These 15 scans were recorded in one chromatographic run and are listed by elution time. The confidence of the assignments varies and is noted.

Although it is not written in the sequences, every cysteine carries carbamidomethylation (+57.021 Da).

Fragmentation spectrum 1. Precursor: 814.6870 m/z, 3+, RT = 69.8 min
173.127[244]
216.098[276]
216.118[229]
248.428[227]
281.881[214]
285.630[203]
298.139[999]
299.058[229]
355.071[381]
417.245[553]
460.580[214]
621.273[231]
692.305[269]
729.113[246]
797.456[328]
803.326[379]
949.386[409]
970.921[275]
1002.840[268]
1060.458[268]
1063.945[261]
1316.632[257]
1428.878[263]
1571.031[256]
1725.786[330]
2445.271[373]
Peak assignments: nothing assigned
Candidate: no peptide assigned

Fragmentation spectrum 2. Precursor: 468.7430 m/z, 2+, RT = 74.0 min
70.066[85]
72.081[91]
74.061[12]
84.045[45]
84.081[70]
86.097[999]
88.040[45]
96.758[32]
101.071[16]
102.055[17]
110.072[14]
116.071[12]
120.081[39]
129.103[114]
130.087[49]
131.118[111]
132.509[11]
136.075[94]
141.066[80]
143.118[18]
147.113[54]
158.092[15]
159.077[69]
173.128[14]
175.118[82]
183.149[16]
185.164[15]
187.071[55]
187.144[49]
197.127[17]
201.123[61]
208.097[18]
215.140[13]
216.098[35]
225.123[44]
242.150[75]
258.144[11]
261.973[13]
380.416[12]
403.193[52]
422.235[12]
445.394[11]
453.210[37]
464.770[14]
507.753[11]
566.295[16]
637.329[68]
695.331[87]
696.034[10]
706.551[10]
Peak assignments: y1 at 175.118, y3 at 453.210, y4 at 566.295, y5 at 695.331, b2 at 242.150, y1-NH3 at 158.092, y6-H2O^2 at 403.193, b2-NH3 at 225.123, Imm-E-H2O at 84.045, Imm-L/I at 86.097, Imm-D at 88.040, Imm-Q at 101.071, Imm-E at 102.055, Imm-Y at 136.075
Candidate: LQEIYDR (prob. 30%); other (prob. 70%)

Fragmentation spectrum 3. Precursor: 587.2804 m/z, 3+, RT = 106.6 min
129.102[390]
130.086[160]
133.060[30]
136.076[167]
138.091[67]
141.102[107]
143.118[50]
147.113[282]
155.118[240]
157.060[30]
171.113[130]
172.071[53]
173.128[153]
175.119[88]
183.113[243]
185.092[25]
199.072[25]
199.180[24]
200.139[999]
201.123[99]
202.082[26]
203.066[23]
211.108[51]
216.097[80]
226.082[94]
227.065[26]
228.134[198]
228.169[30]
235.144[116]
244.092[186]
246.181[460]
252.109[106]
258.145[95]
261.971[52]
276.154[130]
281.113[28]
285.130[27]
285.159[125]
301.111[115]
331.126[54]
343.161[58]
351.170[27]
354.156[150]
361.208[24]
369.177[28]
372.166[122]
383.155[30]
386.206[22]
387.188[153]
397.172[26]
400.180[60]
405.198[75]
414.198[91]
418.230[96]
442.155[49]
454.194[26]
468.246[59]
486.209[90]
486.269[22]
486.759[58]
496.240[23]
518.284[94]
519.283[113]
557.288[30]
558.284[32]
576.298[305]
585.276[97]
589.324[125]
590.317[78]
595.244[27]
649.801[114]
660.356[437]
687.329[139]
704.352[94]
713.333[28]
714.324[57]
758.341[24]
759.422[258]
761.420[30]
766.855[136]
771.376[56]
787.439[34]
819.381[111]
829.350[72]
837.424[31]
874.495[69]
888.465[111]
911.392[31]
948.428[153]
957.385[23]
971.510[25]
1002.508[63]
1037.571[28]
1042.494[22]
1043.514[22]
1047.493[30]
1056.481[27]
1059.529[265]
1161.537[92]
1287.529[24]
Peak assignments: nothing assigned
Candidate: none found
Part of the spectrum fits: IGNEVAAIEEK, 2+, precursor 586.81. Ions: y1 at 147.113, b2 at 171.113, y2 at 276.154, y3 at 405.198, b4 at 414.198, y4 at 518.284, y6 at 660.356, y7 at 759.422, y8 at 888.465, y9 at 1002.508, y10 at 1059.529

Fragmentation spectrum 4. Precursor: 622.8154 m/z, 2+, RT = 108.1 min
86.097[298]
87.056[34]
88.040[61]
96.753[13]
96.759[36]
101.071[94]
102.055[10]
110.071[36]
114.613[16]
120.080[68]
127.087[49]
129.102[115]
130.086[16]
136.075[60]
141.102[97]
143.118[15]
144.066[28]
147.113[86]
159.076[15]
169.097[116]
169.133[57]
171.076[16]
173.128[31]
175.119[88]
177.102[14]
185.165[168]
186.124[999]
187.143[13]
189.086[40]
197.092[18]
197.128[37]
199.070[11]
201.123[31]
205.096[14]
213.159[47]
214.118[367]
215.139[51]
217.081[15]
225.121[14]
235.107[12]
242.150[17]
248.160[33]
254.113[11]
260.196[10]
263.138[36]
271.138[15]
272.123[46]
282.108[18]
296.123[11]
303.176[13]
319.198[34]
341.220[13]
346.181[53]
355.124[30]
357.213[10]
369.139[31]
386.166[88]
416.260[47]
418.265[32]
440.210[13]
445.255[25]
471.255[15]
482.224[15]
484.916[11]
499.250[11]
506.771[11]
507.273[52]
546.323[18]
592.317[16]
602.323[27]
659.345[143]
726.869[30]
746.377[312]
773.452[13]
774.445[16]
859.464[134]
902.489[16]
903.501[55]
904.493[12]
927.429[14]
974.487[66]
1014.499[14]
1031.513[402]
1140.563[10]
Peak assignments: nothing assigned
Candidate: unidentified
Part of the spectrum fits: VLQENIQVATK, 2+, precursor 621.86. Ions: y1 at 147.113, b2 at 213.159, y2 at 248.160, y3 at 319.198, b3 at 341.220, y4 at 418.265, y5 at 546.323, y7 at 773.452, y8 at 902.489

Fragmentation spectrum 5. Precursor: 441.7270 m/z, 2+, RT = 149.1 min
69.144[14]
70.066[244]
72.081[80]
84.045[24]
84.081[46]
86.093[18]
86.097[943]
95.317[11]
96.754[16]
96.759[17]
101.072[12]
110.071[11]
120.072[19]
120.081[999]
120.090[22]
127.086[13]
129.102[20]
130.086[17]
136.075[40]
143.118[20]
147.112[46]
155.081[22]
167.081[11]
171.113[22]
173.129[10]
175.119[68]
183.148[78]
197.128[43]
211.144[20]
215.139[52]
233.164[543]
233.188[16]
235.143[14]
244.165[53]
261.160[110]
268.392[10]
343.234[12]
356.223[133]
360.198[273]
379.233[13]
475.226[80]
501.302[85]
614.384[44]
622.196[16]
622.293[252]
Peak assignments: nothing assigned
Candidate: no peptide assigned

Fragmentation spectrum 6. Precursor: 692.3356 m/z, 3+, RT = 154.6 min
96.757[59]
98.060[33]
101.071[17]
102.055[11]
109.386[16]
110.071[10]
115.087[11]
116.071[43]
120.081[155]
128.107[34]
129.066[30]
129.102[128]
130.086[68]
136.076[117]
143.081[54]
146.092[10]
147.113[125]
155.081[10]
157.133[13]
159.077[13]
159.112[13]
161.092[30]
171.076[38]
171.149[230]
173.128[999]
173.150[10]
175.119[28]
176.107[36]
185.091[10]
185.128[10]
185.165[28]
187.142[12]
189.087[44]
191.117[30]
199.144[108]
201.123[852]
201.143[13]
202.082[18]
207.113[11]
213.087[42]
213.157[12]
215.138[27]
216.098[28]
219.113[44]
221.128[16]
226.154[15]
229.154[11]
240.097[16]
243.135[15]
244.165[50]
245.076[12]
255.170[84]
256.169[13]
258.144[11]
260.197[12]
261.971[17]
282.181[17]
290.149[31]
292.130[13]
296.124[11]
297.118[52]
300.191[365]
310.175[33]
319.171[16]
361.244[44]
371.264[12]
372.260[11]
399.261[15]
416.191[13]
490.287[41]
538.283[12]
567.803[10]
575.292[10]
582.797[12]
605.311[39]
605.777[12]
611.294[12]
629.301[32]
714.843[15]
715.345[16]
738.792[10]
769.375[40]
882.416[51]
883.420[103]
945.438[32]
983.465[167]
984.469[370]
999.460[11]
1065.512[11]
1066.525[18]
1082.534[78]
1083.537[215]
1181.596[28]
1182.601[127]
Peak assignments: y1 at 147.113, y2 at 244.165, y3 at 372.260, y13^2 at 714.843, y1-H2O at 129.102, y1-NH3 at 130.086, y2-H2O at 226.154, b2-NH3 at 240.097, b3-NH3 at 297.118, b6-H2O at 629.301, a1 at 101.071, Imm-E at 102.055, Imm-F at 120.081, y13^2 isotope at 715.345
Candidate: QQGFSVPDTGLEADEEKPK (prob. 85%); other (prob. 15%)
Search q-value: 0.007
Probably co-isolated: SIVVTNYDETIK, 2+, precursor 691.36. Ions: b2 at 201.123, y2 at 260.197, b3 at 300.191, y3 at 361.244, b4 at 399.261, y4 at 490.287, y5 at 605.311, y7 at 882.416, y8 at 983.465, y9 at 1082.534, y10 at 1181.596

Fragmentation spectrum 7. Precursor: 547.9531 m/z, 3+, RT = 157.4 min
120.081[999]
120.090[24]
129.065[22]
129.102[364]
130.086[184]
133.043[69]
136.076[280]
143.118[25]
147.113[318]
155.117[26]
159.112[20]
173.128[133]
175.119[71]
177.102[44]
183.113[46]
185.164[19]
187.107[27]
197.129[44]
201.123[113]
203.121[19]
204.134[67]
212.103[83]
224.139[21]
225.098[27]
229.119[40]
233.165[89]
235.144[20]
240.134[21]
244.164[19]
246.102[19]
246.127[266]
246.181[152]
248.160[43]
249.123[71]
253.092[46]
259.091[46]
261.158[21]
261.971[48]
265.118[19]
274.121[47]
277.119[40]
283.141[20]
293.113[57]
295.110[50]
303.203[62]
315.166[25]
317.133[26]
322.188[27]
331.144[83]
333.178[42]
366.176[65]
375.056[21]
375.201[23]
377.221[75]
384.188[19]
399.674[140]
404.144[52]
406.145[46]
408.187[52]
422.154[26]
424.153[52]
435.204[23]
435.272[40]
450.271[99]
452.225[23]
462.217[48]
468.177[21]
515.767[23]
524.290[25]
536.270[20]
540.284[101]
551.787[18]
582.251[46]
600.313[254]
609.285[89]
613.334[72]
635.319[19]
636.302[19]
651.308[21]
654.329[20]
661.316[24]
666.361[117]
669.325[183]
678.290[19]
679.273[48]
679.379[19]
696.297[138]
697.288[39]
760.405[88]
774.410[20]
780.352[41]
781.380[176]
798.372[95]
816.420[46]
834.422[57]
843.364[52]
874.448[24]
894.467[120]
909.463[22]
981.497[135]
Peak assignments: nothing assigned
Candidate: unidentified

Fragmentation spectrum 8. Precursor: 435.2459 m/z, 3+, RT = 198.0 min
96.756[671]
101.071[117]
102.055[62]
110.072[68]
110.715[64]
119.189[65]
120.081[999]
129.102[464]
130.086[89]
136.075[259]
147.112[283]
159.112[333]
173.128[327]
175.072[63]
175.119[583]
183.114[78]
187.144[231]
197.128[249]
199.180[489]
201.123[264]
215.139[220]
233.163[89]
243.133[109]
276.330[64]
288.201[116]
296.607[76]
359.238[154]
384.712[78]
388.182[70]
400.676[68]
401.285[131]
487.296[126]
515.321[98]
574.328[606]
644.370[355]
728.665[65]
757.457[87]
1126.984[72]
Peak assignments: nothing assigned
Candidate: no confident match

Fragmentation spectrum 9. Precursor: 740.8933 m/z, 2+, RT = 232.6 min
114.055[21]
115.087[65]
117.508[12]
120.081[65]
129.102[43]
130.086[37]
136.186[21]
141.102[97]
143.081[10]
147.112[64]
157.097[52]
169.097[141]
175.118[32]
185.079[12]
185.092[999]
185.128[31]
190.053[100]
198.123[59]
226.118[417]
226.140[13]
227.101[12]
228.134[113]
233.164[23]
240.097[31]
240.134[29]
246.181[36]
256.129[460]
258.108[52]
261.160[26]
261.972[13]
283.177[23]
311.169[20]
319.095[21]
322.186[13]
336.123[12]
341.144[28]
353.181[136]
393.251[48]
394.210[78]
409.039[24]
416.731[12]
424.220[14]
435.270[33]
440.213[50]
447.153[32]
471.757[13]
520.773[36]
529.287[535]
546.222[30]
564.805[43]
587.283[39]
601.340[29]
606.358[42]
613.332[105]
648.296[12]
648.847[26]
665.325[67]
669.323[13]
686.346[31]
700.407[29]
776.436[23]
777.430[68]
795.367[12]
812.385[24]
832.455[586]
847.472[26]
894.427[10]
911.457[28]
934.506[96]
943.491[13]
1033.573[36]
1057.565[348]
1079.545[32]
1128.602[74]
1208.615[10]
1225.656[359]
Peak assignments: nothing assigned
Candidate: unassigned

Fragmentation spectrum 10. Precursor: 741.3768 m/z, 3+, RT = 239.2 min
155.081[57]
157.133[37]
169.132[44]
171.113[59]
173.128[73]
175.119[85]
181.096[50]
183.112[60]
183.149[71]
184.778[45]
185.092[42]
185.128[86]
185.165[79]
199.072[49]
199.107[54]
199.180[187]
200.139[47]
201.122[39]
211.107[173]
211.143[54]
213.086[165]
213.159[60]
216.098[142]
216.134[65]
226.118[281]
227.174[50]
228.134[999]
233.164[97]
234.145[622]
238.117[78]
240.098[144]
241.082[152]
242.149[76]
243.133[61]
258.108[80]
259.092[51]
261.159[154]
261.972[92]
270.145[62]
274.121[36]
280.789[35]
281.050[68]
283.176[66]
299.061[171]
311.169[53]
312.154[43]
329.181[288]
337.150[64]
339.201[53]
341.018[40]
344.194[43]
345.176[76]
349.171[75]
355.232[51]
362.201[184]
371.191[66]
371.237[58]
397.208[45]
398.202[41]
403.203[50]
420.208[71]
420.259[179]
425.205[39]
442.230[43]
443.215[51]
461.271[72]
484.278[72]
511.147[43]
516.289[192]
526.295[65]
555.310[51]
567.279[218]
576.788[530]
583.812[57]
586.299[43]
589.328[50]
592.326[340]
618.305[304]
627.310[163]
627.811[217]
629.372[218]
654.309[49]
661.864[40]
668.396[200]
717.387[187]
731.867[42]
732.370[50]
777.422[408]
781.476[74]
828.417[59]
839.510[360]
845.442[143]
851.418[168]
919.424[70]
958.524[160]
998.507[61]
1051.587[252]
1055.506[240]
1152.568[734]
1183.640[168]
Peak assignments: y1 at 175.119, y3 at 403.203, y4 at 516.289, y5 at 629.372, y7 at 839.510, y7^2 at 420.259, y9 at 1051.587, y9^2 at 526.295, b2 at 213.159, b6-H2O at 654.309, a2 at 185.165
Candidate: VIQDSELEEQPDPLILNNR (prob. 85%); other (prob. 15%)
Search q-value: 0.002
Probably co-isolated: LNTPGFGNIFADSK, 2+, precursor 740.87. Ions: b2 at 228.134, y2 at 234.145, b3 at 329.181, y3 at 349.171, y4 at 420.208, y5 at 567.279, y11 at 1152.568

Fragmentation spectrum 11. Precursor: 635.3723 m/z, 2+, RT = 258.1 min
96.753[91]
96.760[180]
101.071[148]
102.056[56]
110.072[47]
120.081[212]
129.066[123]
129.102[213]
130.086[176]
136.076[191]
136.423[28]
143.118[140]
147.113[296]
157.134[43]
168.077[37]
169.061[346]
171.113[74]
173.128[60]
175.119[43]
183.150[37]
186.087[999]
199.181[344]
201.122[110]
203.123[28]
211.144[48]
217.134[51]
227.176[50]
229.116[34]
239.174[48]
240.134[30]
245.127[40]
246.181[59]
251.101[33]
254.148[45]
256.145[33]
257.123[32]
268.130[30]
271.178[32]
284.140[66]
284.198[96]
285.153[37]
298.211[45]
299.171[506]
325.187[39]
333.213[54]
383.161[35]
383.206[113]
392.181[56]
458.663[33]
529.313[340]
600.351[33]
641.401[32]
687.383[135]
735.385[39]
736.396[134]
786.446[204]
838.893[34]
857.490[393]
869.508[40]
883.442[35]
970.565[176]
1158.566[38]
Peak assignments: nothing assigned
Candidate: no confident match
Part of the spectrum fits: GQLIAVSAPWVK, 2+, precursor 634.87. Ions: y1 at 147.113, b2 at 186.087, y2 at 246.181, b3 at 299.171, y4 at 529.313, y5 at 600.351, y6 at 687.383, y7 at 786.446, y8 at 857.490

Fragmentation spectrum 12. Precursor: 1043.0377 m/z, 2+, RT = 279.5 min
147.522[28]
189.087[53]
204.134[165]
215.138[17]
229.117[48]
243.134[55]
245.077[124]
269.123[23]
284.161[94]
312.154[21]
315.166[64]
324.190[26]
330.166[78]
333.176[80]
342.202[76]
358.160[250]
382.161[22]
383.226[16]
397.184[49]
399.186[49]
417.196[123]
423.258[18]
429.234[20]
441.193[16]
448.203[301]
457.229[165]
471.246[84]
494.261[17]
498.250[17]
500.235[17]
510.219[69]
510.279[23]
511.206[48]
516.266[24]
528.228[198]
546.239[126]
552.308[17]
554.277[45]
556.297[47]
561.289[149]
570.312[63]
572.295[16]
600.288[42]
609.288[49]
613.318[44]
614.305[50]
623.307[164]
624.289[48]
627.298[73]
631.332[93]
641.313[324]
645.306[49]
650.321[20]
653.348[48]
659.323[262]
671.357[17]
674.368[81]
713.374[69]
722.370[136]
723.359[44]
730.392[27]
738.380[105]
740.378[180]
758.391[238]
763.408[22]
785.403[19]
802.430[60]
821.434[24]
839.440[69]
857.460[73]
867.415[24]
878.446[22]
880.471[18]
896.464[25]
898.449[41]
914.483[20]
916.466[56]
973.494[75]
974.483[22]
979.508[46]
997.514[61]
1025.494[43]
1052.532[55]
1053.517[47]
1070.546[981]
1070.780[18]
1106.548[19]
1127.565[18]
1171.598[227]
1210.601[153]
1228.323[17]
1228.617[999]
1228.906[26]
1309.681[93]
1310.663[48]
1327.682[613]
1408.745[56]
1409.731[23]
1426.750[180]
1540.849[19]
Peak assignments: nothing assigned
Candidate: unknown

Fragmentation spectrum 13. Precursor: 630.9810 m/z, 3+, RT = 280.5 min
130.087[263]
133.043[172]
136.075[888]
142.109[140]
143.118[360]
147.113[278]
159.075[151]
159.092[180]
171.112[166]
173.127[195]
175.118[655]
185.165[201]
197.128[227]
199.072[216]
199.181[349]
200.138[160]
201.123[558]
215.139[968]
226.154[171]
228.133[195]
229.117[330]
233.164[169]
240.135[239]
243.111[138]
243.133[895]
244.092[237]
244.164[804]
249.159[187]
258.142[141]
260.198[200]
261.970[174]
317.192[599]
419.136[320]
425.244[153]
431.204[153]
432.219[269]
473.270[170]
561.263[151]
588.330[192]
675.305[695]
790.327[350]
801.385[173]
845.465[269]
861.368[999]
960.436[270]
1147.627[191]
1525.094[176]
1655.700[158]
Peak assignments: nothing assigned
Candidate: no confident match

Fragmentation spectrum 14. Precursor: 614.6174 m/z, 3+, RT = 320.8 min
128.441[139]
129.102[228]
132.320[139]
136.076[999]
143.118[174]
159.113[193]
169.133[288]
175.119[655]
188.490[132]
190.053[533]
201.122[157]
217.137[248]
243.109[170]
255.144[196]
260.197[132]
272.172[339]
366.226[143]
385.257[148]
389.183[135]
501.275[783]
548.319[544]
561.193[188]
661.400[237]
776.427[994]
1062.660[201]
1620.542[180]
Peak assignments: nothing assigned
Candidate: no confident match

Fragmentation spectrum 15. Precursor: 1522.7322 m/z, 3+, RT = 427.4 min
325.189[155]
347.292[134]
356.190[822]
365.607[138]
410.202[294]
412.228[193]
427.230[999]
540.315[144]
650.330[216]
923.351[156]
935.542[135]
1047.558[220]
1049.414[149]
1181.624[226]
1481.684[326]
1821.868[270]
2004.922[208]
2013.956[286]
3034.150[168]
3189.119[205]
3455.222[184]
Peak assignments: nothing assigned
Candidate: unknown

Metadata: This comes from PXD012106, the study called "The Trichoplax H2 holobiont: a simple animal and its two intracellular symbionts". Sampled organism(s): Trichoplax sp. H2. Conditions of this sample: material: whole animals. Proteins were proteolysed with trypsin. Setup: Q Exactive, HCD.